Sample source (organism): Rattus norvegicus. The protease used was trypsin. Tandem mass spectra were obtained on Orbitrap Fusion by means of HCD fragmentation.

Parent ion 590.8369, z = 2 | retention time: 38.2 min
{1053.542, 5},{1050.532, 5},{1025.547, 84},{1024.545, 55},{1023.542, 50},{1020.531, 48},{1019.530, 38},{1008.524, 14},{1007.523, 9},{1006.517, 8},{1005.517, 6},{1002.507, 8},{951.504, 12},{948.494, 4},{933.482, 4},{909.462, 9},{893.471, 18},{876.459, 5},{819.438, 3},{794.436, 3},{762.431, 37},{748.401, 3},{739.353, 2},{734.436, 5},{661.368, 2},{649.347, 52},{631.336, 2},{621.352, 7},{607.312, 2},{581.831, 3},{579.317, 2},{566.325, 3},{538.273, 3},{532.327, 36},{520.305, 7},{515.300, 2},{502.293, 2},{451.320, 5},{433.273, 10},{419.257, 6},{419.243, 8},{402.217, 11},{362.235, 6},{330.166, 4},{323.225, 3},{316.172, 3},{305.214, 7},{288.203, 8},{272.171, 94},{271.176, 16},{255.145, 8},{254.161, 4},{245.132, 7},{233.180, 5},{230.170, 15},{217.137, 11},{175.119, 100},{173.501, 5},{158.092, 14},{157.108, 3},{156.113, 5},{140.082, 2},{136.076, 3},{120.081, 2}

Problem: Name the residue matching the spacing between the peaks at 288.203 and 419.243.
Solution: Here the gap is 131.040, a match for methionine (M) with its residue mass of 131.040.

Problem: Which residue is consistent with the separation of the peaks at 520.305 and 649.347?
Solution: The difference is 129.042, which corresponds to glutamate (E), residue mass 129.043.

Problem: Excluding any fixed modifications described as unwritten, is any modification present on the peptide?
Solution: Yes, this peptide carries a TMTpro tag on the N-terminus.

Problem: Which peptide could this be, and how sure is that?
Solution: [+304.2071]-GASEIMLR
Probability: 99%

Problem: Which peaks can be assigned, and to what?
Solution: 157.108 is y1-H2O; 158.092 is y1-NH3; 175.119 is y1; 271.176 is y2-NH3; 288.203 is y2; 305.214 is whole tag; 330.166 is int(SEI); 362.235 is b1; 402.217 is y3-NH3; 419.243 is y3; 433.273 is b2; 502.293 is b3-H2O; 515.300 is y4-NH3; 520.305 is b3; 532.327 is y4; 581.831 is p-H2O(2+); 621.352 is a4; 631.336 is b4-H2O; 649.347 is b4; 661.368 is y5; 734.436 is a5; 748.401 is y6; 762.431 is b5; 819.438 is y7; 893.471 is b6

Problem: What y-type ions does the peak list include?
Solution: y1, y2, y3, y4, y5, y6 and y7.